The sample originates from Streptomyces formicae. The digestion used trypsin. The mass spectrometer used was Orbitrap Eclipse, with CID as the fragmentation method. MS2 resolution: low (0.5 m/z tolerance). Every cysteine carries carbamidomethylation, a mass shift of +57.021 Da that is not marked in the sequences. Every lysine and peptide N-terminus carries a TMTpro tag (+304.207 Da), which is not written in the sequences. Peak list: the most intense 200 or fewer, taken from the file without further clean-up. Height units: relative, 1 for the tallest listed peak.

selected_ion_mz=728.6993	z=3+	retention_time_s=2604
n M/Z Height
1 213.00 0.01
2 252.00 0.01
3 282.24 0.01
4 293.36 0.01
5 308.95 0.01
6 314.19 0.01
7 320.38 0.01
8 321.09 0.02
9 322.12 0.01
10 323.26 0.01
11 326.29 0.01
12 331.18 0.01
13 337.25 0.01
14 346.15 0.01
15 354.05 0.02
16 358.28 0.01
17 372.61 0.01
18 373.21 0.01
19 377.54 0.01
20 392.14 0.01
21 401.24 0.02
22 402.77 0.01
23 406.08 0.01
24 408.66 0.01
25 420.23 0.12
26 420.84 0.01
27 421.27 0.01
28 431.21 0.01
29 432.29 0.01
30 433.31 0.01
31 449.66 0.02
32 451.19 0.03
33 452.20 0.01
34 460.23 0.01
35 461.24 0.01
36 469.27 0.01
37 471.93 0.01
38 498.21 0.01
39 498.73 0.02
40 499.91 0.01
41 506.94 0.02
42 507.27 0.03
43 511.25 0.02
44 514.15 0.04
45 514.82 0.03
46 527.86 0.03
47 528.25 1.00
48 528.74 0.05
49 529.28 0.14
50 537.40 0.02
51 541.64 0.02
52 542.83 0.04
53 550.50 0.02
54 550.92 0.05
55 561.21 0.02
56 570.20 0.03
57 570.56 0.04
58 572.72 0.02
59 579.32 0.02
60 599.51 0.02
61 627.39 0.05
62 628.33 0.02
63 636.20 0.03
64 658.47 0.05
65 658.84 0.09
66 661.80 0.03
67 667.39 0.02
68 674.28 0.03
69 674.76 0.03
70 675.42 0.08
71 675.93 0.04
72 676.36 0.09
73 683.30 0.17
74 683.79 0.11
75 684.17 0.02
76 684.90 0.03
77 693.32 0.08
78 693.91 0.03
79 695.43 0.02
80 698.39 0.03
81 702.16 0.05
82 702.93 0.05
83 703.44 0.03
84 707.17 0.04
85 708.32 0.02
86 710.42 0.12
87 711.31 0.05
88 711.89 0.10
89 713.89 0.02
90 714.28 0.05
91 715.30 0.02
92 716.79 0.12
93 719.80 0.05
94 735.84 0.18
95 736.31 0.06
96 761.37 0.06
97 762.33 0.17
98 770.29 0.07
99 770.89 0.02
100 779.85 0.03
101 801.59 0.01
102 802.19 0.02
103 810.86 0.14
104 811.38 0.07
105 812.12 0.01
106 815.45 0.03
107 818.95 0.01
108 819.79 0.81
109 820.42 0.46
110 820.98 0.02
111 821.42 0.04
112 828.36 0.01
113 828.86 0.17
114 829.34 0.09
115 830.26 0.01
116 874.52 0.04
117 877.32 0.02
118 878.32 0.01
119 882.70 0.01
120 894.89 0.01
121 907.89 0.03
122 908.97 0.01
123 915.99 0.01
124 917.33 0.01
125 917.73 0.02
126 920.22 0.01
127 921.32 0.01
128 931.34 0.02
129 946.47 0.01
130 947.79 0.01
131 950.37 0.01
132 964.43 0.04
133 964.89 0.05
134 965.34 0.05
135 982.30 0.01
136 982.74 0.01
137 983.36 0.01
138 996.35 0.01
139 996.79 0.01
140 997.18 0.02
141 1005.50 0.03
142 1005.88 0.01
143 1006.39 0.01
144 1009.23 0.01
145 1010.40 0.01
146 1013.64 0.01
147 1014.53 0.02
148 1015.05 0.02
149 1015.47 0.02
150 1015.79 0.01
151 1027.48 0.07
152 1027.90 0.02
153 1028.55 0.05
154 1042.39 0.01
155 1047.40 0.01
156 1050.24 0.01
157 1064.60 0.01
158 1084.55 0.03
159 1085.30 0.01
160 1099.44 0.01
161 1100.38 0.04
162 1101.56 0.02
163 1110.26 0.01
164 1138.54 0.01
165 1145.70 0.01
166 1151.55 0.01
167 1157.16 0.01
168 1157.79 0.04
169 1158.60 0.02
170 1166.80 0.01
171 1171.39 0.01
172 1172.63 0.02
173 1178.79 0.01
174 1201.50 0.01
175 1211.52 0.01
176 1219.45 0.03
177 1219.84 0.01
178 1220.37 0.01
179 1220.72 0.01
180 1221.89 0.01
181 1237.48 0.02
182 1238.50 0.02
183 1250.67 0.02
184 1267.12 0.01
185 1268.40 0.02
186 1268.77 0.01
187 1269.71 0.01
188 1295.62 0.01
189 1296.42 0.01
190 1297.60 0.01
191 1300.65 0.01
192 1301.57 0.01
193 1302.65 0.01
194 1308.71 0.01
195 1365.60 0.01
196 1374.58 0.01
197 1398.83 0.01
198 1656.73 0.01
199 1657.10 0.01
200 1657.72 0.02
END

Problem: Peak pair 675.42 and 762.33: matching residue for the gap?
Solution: A difference of 86.91 is observed; it matches serine (S), residue mass 87.03.

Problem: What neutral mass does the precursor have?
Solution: 2183.076 Da, i.e. (m/z − 1.00728) × 3.

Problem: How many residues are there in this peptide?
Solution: 19 residues in total.

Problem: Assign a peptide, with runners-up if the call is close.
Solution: DPGTSGPPSGPDTSVPQQR (0.99)

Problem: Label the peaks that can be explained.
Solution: 528.25 -> y4 | 627.39 -> y5 | 714.28 -> y6 | 815.45 -> y7 | 1027.48 -> y9 | 514.15 -> y9(2+) | 1084.55 -> y10 | 542.83 -> y10(2+) | 683.30 -> y13(2+) | 711.89 -> y14(2+) | 420.23 -> b1 | 675.42 -> b4 | 762.33 -> b5 | 550.92 -> b9(2+) | 735.84 -> b13(2+) | 828.86 -> b15(2+) | 1005.50 -> b18(2+) | 511.25 -> y4-NH3 | 676.36 -> b12-H2O(2+) | 819.79 -> b15-H2O(2+) | 628.33 -> y5 M+1 | 715.30 -> y6 M+1

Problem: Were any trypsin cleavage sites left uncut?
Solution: No, none.